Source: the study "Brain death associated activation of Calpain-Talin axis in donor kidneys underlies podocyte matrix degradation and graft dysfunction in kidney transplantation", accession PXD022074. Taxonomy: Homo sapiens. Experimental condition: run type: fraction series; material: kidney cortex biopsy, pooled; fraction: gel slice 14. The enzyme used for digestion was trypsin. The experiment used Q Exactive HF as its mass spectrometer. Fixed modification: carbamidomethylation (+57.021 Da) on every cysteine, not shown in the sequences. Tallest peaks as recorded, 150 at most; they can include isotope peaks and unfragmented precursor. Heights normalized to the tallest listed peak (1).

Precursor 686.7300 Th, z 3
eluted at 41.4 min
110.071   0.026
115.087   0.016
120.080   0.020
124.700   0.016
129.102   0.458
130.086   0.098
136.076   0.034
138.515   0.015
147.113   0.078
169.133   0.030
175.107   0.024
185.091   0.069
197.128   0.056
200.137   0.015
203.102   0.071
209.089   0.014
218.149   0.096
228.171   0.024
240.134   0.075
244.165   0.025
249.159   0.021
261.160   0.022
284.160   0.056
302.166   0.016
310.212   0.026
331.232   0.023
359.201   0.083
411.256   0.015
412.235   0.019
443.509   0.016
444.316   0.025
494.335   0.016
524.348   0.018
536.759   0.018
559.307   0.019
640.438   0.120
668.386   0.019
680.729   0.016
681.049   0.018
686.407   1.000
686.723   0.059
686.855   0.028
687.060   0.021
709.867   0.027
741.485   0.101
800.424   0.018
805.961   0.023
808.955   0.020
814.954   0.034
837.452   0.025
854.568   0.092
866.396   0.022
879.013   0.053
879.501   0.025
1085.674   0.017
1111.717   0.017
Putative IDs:
  TTVKESATEEKLTPVLLAK (prob. 99%)
Formula: C91H160N22O31
Mass error: +3.0 ppm
Explained intensity: 53%
Cleavages seen: 12 of 18
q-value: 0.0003
Source protein: Dynactin subunit 2 (DCTN2, Q13561)
Species: Homo sapiens
Measured neutral mass: 2057.168 Da
Residues whose order the peaks leave open: S6-E9, E10-K11, P14-V15
Fragment matches: 129.102 is y1-H2O, 130.086 is y1-NH3, 147.113 is y1, 169.133 is int(PV-CO), 175.107 is a2, 185.091 is b2-H2O, 197.128 is int(PV), 200.137 is y2-H2O, 203.102 is b2, 218.149 is y2, 228.171 is int(VK), 284.160 is b3-H2O, 302.166 is b3, 310.212 is int(PVL), 331.232 is y3, 411.256 is int(LTPV), 444.316 is y4, 494.335 is int(PVLLA), 559.307 is b5, 640.438 is y6, 680.729 is p-H2O^3, 681.049 is p-NH3^3, 686.723 is p^3, 687.060 is p^3 iso1, 709.867 is b13^2, 741.485 is y7, 800.424 is b8-H2O, 805.961 is y15-H2O^2, 814.954 is y15^2, 854.568 is y8, 879.013 is y16^2, 1111.717 is y10